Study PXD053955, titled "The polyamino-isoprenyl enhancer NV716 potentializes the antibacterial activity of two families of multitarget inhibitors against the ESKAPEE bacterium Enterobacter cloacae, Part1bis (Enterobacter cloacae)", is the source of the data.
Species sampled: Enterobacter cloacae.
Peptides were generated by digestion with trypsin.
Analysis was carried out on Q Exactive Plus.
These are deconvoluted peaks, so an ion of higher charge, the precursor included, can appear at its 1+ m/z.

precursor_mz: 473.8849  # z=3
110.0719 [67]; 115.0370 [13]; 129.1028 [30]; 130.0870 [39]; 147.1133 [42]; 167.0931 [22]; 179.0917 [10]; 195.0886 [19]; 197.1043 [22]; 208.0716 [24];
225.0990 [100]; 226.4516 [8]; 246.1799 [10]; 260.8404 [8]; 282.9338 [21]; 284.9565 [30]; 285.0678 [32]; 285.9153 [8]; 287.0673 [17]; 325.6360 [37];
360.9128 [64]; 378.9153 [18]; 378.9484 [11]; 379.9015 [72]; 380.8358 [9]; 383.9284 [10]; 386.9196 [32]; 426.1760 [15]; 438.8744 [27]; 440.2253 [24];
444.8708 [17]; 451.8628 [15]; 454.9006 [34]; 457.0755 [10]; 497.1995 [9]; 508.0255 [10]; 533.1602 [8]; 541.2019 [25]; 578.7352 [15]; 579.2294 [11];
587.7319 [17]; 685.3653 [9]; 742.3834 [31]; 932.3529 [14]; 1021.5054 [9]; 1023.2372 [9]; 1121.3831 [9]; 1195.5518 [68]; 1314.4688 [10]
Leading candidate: SHSNDHGASHGSVK, probability 99%
Bond coverage: 8 of 13
Precursor neutral mass: 1418.633 Da
What each peak is:
110.0719 [67] = immonium H; 115.0370 [13] = n/a; 129.1028 [30] = y1-H2O; 130.0870 [39] = y1-NH3; 147.1133 [42] = y1; 167.0931 [22] = int HG-CO; 179.0917 [10] = n/a; 195.0886 [19] = int HG; 197.1043 [22] = a2; 208.0716 [24] = n/a;
225.0990 [100] = b2; 226.4516 [8] = n/a; 246.1799 [10] = y2; 260.8404 [8] = n/a; 282.9338 [21] = n/a; 284.9565 [30] = n/a; 285.0678 [32] = n/a; 285.9153 [8] = n/a; 287.0673 [17] = n/a; 325.6360 [37] = n/a;
360.9128 [64] = n/a; 378.9153 [18] = n/a; 378.9484 [11] = n/a; 379.9015 [72] = n/a; 380.8358 [9] = n/a; 383.9284 [10] = n/a; 386.9196 [32] = n/a; 426.1760 [15] = b4; 438.8744 [27] = n/a; 440.2253 [24] = y9++;
444.8708 [17] = y13+++; 451.8628 [15] = n/a; 454.9006 [34] = n/a; 457.0755 [10] = n/a; 497.1995 [9] = n/a; 508.0255 [10] = n/a; 533.1602 [8] = n/a; 541.2019 [25] = b5; 578.7352 [15] = b12-H2O++; 579.2294 [11] = b12-NH3++;
587.7319 [17] = b12++; 685.3653 [9] = y7; 742.3834 [31] = y8; 932.3529 [14] = n/a; 1021.5054 [9] = n/a; 1023.2372 [9] = n/a; 1121.3831 [9] = n/a; 1195.5518 [68] = y12; 1314.4688 [10] = n/a